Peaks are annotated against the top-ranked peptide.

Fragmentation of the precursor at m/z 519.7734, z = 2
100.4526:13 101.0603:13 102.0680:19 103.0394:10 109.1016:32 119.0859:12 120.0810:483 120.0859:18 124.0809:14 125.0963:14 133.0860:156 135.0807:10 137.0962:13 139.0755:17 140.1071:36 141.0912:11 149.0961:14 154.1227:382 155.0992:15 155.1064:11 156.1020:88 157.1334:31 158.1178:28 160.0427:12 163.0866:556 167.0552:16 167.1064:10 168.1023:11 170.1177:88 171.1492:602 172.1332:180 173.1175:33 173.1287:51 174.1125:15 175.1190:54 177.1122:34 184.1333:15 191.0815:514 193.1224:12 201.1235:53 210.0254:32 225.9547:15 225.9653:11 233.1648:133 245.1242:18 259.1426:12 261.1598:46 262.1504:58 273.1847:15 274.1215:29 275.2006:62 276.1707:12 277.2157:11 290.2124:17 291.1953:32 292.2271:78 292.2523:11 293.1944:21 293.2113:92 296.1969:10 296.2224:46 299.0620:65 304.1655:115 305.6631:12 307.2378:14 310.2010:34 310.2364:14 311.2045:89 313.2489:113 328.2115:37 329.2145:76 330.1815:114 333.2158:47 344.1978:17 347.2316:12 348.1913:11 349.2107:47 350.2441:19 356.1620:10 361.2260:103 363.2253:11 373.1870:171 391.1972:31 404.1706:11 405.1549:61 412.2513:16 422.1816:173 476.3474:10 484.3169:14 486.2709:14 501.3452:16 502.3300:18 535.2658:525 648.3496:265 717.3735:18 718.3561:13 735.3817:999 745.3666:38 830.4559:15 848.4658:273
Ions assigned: 120.08 = imm. F; 163.09 = a1; 173.13 = int(LS-CO); 175.12 = y1; 191.08 = b1; 201.12 = int(LS); 245.12 = y2-NH3; 262.15 = y2; 274.12 = int(LC(+57.02)); 276.17 = a2; 304.17 = b2; 373.19 = b3-H2O; 391.20 = b3; 404.17 = y3-H2O; 405.15 = y3-NH3; 422.18 = y3; 486.27 = b4-H2O; 535.27 = y4; 648.35 = y5; 717.37 = y6-H2O; 718.36 = y6-NH3; 735.38 = y6; 830.46 = y7-H2O; 848.47 = y7
Leading candidate: (+43.01)-FLSILC(+57.02)SR
Conf.: 90%
Could also be: none
Molecular formula: C45H75N13O13S | Monoisotopic mass: 1037.5328 Da | Precursor error: -0.5 ppm | Backbone bonds with an ion: 7 of 7 | Protein: Annexin A4 (Anxa4, P97429) | Residues: 193-200 | Organism: Mus musculus | Residues whose order the peaks leave open: none

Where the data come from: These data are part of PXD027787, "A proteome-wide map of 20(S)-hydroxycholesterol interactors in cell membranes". The biological source of the sample is Mus musculus. A biotinylated, photoreactive chemoproteomics probe mimicking the osteogenic oxysterol 20(S)-hydroxycholesterol was used to map its protein interactors in membranes of living mouse fibroblasts. Probe pulldowns with competition by 20(S)-hydroxycholesterol and related sterols were quantified by TMT multiplexing or label-free analysis. Protein digestion was performed with trypsin. Peptide fragmentation: HCD.